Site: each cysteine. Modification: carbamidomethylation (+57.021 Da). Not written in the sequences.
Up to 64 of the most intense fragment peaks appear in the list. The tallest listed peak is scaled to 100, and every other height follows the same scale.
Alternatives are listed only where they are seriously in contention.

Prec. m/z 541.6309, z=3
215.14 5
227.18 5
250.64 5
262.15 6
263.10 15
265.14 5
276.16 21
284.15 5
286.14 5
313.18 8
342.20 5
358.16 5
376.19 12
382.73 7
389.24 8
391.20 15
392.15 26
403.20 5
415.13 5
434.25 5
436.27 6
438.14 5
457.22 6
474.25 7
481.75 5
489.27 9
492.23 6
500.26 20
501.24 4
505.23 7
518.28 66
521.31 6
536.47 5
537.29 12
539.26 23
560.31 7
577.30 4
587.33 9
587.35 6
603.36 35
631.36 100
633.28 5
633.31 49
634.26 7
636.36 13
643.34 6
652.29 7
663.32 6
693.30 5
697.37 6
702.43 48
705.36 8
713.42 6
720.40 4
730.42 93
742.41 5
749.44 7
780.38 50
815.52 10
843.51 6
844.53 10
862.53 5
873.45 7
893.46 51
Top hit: RPYTLVLFDEIEK
Certainty: 98%
Theoretical neutral mass: 1621.8716 Da
Error: -0.4 ppm
Intensity explained: 68%
Backbone bonds with an ion: 7 of 12
Observed mass: 1621.871 Da
Residues whose order the peaks leave open: R1-T4, D9-E10, E12-K13
Assigned peaks:
y4-18^2	250.64
int FD	263.10
y2	276.16
int DEI	358.16
int LFD	376.19
y3	389.24
int FDE	392.15
b4-18	500.26
b4-17	501.24
int LFDE	505.23
b4	518.28
a5	603.36
b5	631.36
y5	633.31
a6	702.43
b6	730.42
y6	780.38
a7	815.52
b7	843.51
y7	893.46

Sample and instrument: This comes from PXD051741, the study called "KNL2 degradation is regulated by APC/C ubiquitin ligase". The sample comes from Arabidopsis thaliana. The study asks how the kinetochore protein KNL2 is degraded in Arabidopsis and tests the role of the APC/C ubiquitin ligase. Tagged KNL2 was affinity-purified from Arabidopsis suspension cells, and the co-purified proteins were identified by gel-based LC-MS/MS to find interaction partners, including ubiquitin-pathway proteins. Recorded for this sample: extract: IgG bead affinity purification, in-gel tryptic digest. Protein cleavage by trypsin. Analysis was carried out on maXis.